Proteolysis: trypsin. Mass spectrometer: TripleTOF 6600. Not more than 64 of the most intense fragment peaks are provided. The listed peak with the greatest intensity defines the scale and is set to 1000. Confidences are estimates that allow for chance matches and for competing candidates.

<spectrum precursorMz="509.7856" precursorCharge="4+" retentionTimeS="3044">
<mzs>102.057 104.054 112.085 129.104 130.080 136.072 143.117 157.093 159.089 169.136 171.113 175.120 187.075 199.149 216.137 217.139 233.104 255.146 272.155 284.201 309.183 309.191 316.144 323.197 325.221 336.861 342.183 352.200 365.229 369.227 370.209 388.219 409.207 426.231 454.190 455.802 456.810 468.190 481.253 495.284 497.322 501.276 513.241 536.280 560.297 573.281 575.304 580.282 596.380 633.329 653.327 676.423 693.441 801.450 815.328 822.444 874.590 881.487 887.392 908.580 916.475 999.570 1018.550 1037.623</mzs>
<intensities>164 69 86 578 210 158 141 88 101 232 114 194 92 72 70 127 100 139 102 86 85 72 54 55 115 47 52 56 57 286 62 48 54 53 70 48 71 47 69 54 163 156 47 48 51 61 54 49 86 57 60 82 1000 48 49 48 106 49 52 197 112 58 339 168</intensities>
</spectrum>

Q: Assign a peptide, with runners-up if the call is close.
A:
  LGILMEGEGVESKPVKPPR (confidence 0.99)

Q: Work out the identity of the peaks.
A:
* 104.05 = imm. M
* 143.12 = a2
* 171.11 = b2
* 175.12 = y1
* 255.15 = y2-NH3
* 284.20 = b3
* 352.20 = y3-NH3
* 369.23 = y3
* 497.32 = y4
* 596.38 = y5
* 676.42 = y6-NH3
* 693.44 = y6
* 908.58 = y8
* 1037.62 = y9

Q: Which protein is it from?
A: RNA polymerase-binding protein RbpA (rbpA, Q8NQF8), residues 61 to 79.

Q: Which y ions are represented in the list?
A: y1, y3, y4, y5, y6, y8 and y9.